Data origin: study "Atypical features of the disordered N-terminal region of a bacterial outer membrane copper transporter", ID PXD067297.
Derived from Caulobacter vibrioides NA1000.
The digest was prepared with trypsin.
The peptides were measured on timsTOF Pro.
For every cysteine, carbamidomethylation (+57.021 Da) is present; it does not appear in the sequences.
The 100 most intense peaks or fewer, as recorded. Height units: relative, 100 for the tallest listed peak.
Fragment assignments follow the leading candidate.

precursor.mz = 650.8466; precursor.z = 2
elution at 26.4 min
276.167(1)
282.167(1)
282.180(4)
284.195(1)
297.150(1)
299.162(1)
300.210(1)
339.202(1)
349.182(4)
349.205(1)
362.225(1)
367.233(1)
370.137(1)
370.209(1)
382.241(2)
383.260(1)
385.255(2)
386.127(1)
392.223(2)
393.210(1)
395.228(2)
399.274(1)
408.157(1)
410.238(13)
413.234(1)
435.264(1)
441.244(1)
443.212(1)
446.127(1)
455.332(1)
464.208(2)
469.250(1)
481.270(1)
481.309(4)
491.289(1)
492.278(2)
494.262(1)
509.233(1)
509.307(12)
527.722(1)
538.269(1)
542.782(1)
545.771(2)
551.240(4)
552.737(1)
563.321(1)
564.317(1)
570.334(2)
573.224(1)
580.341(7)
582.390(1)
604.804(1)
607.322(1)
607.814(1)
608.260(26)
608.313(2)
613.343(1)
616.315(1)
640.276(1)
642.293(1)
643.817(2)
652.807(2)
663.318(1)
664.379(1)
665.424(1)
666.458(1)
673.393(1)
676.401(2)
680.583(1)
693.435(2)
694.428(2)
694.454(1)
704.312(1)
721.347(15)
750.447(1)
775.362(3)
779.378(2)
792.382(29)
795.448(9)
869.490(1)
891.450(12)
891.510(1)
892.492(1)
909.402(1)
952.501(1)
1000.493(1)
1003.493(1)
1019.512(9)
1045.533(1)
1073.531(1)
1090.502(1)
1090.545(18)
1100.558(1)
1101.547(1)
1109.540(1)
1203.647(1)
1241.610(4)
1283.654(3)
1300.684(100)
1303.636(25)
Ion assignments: 349.182 = y3; 464.208 = y4; 551.240 = y5; 608.260 = y6; 721.347 = y7; 792.382 = y8; 891.450 = y9; 1019.512 = y10; 1090.545 = y11; 545.771 = y11^2+; 282.180 = b3; 410.238 = b4; 509.307 = b5; 580.341 = b6; 750.447 = b8; 952.501 = b10; 704.312 = y7-NH3; 775.362 = y8-NH3; 393.210 = b4-NH3; 492.278 = b5-NH3; 563.321 = b6-NH3; 676.401 = b7-NH3; 1109.540 = b12-NH3; 382.241 = a4; 481.309 = a5; 1300.684 = precursor; 284.195 = internal-VAL; 370.209 = internal-AQVA
Best match: PLAQVALGSDSSR (0.99)
Modified residues: none; Formula: C54H93N17O20; Mass error: +0.3 ppm; Share of listed intensity explained: 70%; Bonds covered: 9 of 12; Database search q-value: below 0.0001; From protein: LPS-assembly protein LptD (lptD, A0A0H3CA88); Location: 558-570; Organism: Caulobacter vibrioides; Peptide ends: one end was not made by the enzyme